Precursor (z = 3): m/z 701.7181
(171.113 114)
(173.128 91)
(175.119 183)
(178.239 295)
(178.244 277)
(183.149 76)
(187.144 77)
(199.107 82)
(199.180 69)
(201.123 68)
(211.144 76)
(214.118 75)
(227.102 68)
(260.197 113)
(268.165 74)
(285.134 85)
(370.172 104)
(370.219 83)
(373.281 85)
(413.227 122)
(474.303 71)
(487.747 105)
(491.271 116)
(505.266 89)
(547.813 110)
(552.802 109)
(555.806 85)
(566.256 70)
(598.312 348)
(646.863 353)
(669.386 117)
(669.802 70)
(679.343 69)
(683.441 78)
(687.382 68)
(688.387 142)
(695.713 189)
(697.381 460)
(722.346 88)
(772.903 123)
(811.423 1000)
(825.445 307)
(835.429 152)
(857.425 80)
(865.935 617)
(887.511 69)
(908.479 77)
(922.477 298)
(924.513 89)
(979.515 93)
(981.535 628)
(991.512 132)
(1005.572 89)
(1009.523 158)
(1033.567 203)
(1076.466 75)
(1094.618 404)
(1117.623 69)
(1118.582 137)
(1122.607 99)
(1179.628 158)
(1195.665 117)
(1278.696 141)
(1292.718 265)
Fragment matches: 260.197 y2, 373.281 y3, 187.144 y3++, 688.387 y6, 825.445 y7, 413.227 y7++, 924.513 y8, 981.535 y9, 491.271 y9++, 1094.618 y10, 547.813 y10++, 1195.665 y11, 1292.718 y12, 646.863 y12++, 370.219 b3, 598.312 b5, 697.381 b6, 811.423 b7, 908.479 b8, 1009.523 b9, 505.266 b9++, 1122.607 b10, 1179.628 b11, 1278.696 b12, 772.903 b14++, 865.935 b16++, 922.477 b17++, 991.512 b9-H2O, 552.802 b10-H2O++, 857.425 b16-NH3++, 669.386 a6, 695.713 precursor-H2O+++, 171.113 int. LG, 199.107 int. PT, 214.118 int. VN
Best match: (+43.01)-VRAPMVNPTLGVHEADLLK, probability 75%

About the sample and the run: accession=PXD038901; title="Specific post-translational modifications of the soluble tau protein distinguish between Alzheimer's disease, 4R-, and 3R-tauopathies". Biological source: Homo sapiens. enzyme=trypsin. The instrument was Orbitrap Fusion Lumos, and the fragmentation method was HCD.